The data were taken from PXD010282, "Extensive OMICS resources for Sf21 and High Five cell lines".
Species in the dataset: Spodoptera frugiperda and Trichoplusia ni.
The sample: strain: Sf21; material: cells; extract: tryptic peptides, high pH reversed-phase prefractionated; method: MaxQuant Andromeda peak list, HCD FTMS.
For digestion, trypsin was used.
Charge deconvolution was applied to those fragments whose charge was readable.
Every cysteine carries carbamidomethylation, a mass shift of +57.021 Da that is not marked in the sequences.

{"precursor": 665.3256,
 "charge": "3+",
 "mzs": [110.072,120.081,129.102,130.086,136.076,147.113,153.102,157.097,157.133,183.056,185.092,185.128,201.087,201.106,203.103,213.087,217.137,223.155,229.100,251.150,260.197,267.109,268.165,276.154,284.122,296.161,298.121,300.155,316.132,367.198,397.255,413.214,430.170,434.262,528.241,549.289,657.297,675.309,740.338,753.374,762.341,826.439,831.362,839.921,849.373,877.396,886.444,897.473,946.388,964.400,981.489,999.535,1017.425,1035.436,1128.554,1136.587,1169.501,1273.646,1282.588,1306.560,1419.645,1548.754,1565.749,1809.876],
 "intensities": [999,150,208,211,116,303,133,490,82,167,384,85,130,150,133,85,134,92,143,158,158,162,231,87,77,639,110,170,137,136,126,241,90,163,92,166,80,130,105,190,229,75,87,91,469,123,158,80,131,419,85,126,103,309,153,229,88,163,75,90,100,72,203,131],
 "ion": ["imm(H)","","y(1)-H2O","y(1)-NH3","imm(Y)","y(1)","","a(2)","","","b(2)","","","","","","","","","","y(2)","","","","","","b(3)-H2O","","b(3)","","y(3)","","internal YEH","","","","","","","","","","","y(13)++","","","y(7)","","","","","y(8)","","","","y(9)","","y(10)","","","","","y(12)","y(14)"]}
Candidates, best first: {"SPMIYEHHICSLEHLK": "confident"}
Mods: only the fixed ones
Molecular formula: C88H136N24O25S2
Precursor error: -0.0 ppm
Matched intensity: 39%
Backbone bonds with an ion: 10 of 15